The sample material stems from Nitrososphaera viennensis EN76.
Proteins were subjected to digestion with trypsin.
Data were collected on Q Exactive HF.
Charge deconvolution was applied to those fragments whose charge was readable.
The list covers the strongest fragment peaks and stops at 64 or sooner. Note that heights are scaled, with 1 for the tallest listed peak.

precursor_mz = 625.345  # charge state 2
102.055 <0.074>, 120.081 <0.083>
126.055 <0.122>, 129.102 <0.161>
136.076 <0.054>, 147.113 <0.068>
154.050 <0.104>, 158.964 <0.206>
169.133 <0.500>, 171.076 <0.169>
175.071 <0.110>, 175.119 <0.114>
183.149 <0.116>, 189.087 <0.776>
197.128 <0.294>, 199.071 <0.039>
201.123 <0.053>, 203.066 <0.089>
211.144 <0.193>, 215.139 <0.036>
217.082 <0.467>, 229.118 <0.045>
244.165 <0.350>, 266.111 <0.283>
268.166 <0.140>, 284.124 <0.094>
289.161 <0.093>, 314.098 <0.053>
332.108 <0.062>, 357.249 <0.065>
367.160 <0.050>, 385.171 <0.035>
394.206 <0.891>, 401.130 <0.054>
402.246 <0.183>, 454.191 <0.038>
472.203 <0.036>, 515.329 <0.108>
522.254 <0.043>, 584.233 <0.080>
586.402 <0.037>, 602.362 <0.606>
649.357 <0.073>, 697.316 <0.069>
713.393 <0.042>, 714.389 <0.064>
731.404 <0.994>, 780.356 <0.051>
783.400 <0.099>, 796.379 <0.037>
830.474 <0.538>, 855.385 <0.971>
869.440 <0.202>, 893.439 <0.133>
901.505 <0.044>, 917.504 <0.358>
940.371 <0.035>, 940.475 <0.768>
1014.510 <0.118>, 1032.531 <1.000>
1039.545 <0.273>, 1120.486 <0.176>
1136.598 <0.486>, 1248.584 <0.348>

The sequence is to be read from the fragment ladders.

The precursor m/z of 625.345 at charge 2+ translates to a neutral mass of 1248.675 Da.

y series | from C-terminus | start H2O + H+ (19.018):
y1 147.113: +128.095 = K
y2 244.165: +97.052 = P
y3 357.249: +113.084 = L/I
y5 649.357: +292.108 = a gap (could be E + Y, in either order)
y7 869.440: +220.083 = a gap (could be G + Y, in either order)
y8 940.475: +71.035 = A
y9 1039.545: +99.070 = V
y10 1136.598: +97.053 = P
MH+ minus the last y ion: 113.08 = L/I

With a proton (1.007) as the starting point, the b ladder from the N-terminus reads:
b2 211.144: +210.137 = a gap (could be L/I + P, in either order)
b? 893.439: +682.295 = an open gap
MH+ minus water minus the last b ion: 338.23 = an open gap

These singly charged ions give only part of the sequence: LPVA[gap 220.083][gap 292.108]LPK. I and L are not distinguished.

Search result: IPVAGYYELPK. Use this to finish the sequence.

Gap 220.083 -> GY (220.085)
Gap 292.108 -> YE (292.106)
Calculated mass 1248.675 Da; observed 1248.675 Da.

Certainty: firm, 99%
Peaks accounted for:
y1	147.113
y2	244.165
y3	357.249
y5	649.357
y7	869.440
y8	940.475
y9	1039.545
y10	1136.598
b2	211.144
b8	893.439
y1-H2O	129.102
a2	183.149
imm. E	102.055
imm. Y	136.076